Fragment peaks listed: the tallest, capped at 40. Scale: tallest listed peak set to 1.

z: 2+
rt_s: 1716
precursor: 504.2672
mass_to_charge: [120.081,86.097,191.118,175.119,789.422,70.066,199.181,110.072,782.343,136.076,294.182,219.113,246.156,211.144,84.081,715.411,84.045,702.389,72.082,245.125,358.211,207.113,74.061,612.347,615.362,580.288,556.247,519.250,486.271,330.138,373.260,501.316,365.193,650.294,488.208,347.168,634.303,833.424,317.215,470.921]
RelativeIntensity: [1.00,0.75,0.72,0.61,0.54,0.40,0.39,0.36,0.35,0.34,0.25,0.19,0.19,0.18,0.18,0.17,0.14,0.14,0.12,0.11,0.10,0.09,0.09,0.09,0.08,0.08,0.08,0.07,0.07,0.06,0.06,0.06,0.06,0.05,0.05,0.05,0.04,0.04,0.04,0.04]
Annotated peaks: y1 +R (175.119), y3 +VV (373.260), y4 +Q (501.316), y5 +N (615.362), y6 +S (702.389), y7 +S (789.422), b2 +AF (219.113), b8 (833.424), a2 (191.118), immonium V (72.082), immonium Q-NH3 (84.045), immonium F (120.081)
Assignment: AFSSNQVVR
Est. probability: 99%
Competing matches: none in contention
Theoretical neutral mass: 1006.5196 Da
Share of listed intensity explained: 44%
Bonds covered: 6 of 8
Protein match: Nuclear cap-binding protein subunit 3 (Ncbp3, Q8BZR9)
Taxon: Mus musculus
Measured neutral mass: 1006.520 Da
Order not shown by the fragments: A1-F2

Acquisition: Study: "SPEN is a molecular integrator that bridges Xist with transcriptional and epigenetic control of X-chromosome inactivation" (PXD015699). This sample is of Mus musculus origin. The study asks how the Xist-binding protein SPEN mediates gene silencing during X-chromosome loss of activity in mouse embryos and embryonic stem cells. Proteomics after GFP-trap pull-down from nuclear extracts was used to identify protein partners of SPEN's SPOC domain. Experimental condition: material: nuclear extract; extract: GFP-trap immunoprecipitate. Proteins were digested with trypsin. Instrument: Q Exactive HF-X, HCD.